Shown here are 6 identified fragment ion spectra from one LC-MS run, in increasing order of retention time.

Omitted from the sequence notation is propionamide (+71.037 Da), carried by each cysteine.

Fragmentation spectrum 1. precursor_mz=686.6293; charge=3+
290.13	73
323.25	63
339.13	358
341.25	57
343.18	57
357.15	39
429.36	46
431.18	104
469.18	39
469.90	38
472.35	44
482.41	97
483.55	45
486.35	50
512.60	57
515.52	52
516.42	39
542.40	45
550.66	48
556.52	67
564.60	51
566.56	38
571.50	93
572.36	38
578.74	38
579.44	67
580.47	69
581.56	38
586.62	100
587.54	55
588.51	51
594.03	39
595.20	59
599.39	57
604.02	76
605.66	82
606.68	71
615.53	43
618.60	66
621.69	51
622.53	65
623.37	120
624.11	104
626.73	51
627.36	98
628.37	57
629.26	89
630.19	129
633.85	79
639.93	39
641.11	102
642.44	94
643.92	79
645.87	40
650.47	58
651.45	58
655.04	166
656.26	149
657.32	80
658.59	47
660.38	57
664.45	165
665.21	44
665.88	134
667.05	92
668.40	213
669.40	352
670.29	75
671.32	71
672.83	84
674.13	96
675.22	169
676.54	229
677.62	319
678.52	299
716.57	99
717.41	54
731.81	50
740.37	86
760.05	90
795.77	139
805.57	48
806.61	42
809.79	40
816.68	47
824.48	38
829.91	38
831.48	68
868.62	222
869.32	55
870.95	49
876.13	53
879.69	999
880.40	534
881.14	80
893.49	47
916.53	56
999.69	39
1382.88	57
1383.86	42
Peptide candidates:
1) GDQPAASGDSDDDEPPPLPR with a sodium ion in place of a proton (+21.982 Da); the site is not settled: 0.90
Peak assignments: [(879.69, "y(17)^2+"), (339.13, "y(6)^2+"), (676.54, "y(6)"), (795.77, "y(15)^2+"), (630.19, "y(11)^2+"), (716.57, "y(13)^2+"), (627.36, "b(7) or b(13)^2+"), (482.41, "y(4)"), (760.05, "y(14)^2+"), (740.37, "b(15)^2+"), (579.44, "y(5)"), (805.57, "y(7)"), (469.18, "b(5)")]

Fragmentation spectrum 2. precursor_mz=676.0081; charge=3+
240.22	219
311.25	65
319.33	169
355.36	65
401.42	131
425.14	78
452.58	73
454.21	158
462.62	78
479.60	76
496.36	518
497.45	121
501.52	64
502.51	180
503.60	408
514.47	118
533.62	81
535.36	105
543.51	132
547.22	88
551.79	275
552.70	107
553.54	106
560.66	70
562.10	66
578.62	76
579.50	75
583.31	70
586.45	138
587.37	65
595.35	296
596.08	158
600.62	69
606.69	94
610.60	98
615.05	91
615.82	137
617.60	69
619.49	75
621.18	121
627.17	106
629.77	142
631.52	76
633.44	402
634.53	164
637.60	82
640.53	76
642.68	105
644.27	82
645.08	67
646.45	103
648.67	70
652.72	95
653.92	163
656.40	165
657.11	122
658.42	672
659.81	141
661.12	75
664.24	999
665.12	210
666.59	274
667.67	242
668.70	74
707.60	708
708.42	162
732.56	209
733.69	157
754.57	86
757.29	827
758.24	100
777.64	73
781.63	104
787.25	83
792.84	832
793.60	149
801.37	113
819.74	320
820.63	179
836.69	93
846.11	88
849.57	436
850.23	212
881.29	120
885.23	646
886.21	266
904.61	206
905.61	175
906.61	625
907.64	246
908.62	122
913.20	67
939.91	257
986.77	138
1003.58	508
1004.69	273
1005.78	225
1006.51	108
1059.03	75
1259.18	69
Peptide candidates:
1) EQANAVSEAVVSSVNTVATK + a sodium ion in place of a proton (+21.982 Da) (site open): 0.90
Peak assignments: [(664.24, "y(13)^2+"), (792.84, "y(16)^2+"), (757.29, "y(15)^2+"), (707.60, "y(14)^2+"), (885.23, "y(18)^2+"), (906.61, "y(9)"), (496.36, "b(5)-H2O"), (849.57, "y(17)^2+"), (503.60, "y(10)^2+"), (633.44, "y(6)"), (819.74, "y(8)"), (595.35, "b(6)-H2O or b(12)-H2O^2+"), (907.64, "y(9) isotope"), (240.22, "b(2)-H2O"), (732.56, "y(7)"), (904.61, "b(9)-H2O"), (502.51, "b(10)-H2O^2+ or y(5)-NH3"), (820.63, "y(8) isotope"), (319.33, "y(3)"), (634.53, "y(6) isotope"), (497.45, "b(5)-H2O isotope"), (881.29, "b(18)-H2O^2+"), (514.47, "b(5)"), (754.57, "b(15)^2+"), (311.25, "b(3)-H2O"), (501.52, "y(5)-H2O")]

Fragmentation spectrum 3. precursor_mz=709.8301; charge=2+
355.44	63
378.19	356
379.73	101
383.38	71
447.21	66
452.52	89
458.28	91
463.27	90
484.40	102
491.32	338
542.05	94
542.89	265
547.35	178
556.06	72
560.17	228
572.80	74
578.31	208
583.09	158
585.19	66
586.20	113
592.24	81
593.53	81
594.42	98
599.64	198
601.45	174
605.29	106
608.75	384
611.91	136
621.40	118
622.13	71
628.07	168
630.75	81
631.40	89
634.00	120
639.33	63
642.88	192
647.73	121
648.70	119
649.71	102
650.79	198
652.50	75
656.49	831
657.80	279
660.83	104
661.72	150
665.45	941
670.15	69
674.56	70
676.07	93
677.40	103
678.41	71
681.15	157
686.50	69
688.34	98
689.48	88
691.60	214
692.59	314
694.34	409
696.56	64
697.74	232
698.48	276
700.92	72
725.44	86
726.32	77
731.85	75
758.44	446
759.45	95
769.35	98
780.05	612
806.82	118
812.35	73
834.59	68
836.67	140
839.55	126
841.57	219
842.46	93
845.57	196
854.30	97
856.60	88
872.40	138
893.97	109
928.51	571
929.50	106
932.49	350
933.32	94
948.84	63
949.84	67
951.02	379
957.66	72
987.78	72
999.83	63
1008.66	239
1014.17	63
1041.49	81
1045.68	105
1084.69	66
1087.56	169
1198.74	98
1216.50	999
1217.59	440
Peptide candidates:
1) TEFLSFM[+15.9949]NTELA: 0.99
PTMs: oxidation on M7; Formula: C63H95N13O22S; Termini: one end was not made by the enzyme; Order taken from the database: T1-F3, N8-T9, L11-A12
Peak assignments: [(1216.50, "b(10)"), (928.51, "y(8)"), (1217.59, "b(10) isotope"), (694.34, "y(6)"), (378.19, "b(3)"), (491.32, "b(4)"), (578.31, "b(5)"), (547.35, "y(5)"), (1087.56, "b(9)"), (872.40, "b(7)"), (929.50, "y(8) isotope"), (463.27, "a(4)"), (725.44, "b(6)"), (1041.49, "y(9)"), (700.92, "precursor-H2O^2+")]

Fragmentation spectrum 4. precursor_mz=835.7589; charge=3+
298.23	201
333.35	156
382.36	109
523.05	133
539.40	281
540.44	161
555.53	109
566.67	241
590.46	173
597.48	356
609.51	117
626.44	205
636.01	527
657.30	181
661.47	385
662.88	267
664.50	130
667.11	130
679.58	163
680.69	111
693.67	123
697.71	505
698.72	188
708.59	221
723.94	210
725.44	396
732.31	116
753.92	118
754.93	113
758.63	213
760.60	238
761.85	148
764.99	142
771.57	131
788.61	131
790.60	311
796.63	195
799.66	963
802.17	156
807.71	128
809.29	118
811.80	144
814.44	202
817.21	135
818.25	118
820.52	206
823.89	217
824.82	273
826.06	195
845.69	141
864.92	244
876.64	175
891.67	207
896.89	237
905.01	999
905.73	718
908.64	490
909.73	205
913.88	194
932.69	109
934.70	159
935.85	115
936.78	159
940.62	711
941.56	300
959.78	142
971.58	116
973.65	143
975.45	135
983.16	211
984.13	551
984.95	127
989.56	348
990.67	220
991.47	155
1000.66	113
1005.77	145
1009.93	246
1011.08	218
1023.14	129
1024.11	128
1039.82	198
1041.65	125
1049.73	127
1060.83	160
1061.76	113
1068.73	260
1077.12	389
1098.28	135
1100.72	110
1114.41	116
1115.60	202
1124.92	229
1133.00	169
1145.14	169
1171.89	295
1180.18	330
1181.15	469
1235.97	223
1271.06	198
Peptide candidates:
1) IQALLSAPNPDDPLANDVAEQWK: 0.99
PTMs: none; Formula: C111H173N29O37; Termini: one end was not made by the enzyme; Order taken from the database: I1-L5, P8-N9, L14-A15, N16-D17
Peak assignments: [(905.01, "y(16)^2+"), (799.66, "y(14)^2+"), (940.62, "y(17)^2+"), (984.13, "y(18)^2+"), (636.01, "y(11)^2+"), (908.64, "b(9)"), (661.47, "y(5)"), (989.56, "y(8)"), (1180.18, "b(22)^2+"), (539.40, "b(5)"), (760.60, "y(6)"), (990.67, "y(8) isotope"), (626.44, "b(6)"), (909.73, "b(9) isotope"), (590.46, "y(4)"), (333.35, "y(2)"), (1005.77, "b(10)"), (667.11, "b(13)^2+"), (1023.14, "b(20)^2+"), (693.67, "y(12)^2+"), (609.51, "b(6)-NH3 or b(12)-H2O^2+"), (971.58, "y(8)-H2O")]

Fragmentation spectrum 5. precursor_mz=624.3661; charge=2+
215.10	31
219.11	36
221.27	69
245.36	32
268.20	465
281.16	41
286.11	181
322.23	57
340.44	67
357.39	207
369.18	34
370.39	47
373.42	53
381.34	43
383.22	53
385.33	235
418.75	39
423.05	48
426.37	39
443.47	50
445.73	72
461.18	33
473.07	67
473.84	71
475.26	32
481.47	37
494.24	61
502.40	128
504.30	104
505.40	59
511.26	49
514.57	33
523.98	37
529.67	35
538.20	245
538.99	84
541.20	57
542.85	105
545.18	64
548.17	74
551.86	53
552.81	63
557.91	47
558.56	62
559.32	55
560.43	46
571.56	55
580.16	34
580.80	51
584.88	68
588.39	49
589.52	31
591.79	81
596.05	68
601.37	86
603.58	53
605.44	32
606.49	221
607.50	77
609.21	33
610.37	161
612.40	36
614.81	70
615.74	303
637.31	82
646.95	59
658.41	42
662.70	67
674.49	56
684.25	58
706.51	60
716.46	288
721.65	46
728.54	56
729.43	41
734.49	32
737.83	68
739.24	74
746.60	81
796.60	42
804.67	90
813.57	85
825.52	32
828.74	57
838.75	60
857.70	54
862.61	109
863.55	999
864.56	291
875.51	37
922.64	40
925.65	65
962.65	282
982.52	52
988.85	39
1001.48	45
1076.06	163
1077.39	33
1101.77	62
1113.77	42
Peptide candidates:
1) ATLVFDVELLK: 0.99
PTMs: none; Formula: C59H98N12O17; Termini: one end was not made by the enzyme; Order taken from the database: A1-L3
Peak assignments: [(863.55, "y(7)"), (268.20, "b(3)-H2O"), (615.74, "precursor-H2O^2+"), (864.56, "y(7) isotope"), (716.46, "y(6)"), (962.65, "y(8)"), (385.33, "b(4)"), (357.39, "a(4)"), (286.11, "b(3)"), (502.40, "y(4)"), (601.37, "y(5)"), (746.60, "b(7)"), (1101.77, "b(10)"), (728.54, "b(7)-H2O"), (373.42, "y(3)"), (875.51, "b(8)")]

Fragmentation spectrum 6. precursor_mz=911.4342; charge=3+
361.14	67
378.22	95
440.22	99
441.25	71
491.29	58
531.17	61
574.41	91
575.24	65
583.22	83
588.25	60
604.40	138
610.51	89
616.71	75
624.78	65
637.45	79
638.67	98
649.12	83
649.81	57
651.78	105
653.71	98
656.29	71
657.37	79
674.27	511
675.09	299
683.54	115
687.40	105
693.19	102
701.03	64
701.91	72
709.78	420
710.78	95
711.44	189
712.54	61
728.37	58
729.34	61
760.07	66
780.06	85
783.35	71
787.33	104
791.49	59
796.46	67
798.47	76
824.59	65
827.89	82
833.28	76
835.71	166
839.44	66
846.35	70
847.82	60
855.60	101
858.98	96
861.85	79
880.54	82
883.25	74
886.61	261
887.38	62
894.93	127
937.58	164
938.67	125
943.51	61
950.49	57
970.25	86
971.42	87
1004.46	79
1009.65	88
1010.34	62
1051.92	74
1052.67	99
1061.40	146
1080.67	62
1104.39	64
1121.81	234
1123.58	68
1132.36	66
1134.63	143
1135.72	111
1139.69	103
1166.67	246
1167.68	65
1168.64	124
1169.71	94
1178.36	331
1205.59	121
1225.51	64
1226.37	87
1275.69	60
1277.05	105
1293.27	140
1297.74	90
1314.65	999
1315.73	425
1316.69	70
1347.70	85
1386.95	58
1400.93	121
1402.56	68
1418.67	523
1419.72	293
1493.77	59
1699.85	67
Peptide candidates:
1) NVSTGDVNVEM[+15.9949]NAAPGVDLTQLLNNM: 0.90
PTMs: oxidation on M11; Formula: C112H186N32O43S2; Termini: one end was not made by the enzyme; Order taken from the database: N1-D6, V7-N8, E10-A13, P15-V17, D18-L19, T20-Q21, N24-M26
Peak assignments: [(1314.65, "y(12)"), (1418.67, "b(14)"), (674.27, "b(13)^2+"), (1315.73, "y(12) isotope"), (709.78, "b(14)^2+"), (1178.36, "b(23)^2+"), (1419.72, "b(14) isotope"), (886.61, "b(9)"), (1121.81, "b(22)^2+"), (1061.40, "y(9)"), (1134.63, "a(11)"), (604.40, "y(5)"), (787.33, "b(8)"), (378.22, "y(3)"), (574.41, "b(6)"), (1297.74, "y(12)-NH3"), (1226.37, "b(24)-H2O^2+"), (1347.70, "b(13)"), (833.28, "y(7)"), (656.29, "b(7)-NH3"), (361.14, "y(3)-NH3"), (1699.85, "y(16)-H2O"), (701.03, "b(14)-H2O^2+"), (491.29, "y(4)"), (950.49, "b(19)^2+")]

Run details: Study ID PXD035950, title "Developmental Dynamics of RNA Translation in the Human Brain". Species of origin: Homo sapiens. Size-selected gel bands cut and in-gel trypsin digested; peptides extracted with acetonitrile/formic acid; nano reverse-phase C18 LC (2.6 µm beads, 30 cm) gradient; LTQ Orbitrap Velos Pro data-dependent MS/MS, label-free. Recorded for this sample: material: neurons. Protein cleavage by trypsin. Mass spectrometer LTQ Orbitrap Velos, fragmentation CID. Fragment tolerance: 0.5 m/z.